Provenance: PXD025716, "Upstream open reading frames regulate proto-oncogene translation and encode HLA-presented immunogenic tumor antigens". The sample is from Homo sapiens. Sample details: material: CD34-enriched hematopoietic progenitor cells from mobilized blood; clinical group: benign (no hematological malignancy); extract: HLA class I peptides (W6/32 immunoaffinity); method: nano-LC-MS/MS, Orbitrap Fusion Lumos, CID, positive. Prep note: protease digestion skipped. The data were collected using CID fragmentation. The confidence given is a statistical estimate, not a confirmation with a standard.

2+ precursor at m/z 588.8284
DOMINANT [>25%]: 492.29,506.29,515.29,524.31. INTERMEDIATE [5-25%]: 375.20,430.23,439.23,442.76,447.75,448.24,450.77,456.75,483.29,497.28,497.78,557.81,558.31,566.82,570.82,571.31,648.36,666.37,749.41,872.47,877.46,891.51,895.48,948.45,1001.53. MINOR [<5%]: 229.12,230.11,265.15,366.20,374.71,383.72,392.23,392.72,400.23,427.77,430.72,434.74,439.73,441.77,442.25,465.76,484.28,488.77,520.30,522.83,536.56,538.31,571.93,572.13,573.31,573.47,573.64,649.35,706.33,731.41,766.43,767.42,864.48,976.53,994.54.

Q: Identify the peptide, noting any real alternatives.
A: ERRLQTQVF, probability 99%

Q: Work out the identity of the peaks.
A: 524.31 is y8 2+; 506.29 is b8 2+; 456.75 is b7 2+; 895.48 is b7-NH3; 447.75 is b7-H2O 2+; 666.37 is b5-NH3; 891.51 is y7; 497.28 is b8-H2O 2+; 448.24 is b7-NH3 2+; 497.78 is b8-NH3 2+; 375.20 is y3-H2O; 767.42 is b6-NH3; 442.25 is b3; 994.54 is b8-NH3; 392.72 is b6 2+; 230.11 is int. QT; 265.15 is y2; 538.31 is b4-NH3; 766.43 is b6-H2O; 383.72 is b6-H2O 2+

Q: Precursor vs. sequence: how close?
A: The calculated value is m/z 588.8278, and the resulting error is +1.0 ppm.